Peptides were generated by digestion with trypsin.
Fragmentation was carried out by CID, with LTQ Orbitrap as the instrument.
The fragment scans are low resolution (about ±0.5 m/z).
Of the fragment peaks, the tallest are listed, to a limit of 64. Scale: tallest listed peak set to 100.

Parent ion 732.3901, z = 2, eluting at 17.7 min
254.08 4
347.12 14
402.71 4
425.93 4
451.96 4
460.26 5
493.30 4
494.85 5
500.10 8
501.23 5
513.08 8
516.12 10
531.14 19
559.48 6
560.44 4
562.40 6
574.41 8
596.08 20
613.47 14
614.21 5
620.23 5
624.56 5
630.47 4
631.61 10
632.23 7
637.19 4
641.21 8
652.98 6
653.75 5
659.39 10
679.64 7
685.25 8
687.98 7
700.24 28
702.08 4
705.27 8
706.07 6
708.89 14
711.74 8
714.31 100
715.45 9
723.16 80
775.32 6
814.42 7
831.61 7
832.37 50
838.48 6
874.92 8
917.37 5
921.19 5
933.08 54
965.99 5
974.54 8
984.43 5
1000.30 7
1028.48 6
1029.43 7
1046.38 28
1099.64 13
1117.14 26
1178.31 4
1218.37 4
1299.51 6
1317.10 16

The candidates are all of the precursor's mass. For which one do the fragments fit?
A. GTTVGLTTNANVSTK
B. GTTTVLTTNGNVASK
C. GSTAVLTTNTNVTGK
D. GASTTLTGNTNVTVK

Option D, GASTTLTGNTNVTVK.

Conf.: 99%
Annotated peaks:
y(3) 347.12
b(6)-H2O 513.08
b(6) 531.14
y(11)^2+ 574.41
b(7)-H2O 614.21
b(7) 632.23
y(13)-H2O^2+ 659.39
prec-H2O^2+ 723.16
y(8)-H2O 814.42
y(8) 832.37
y(9) 933.08
b(11)-H2O 1000.30
y(10)-H2O 1028.48
y(10)-NH3 1029.43
y(10) 1046.38
b(13) 1218.37
b(14)-H2O 1299.51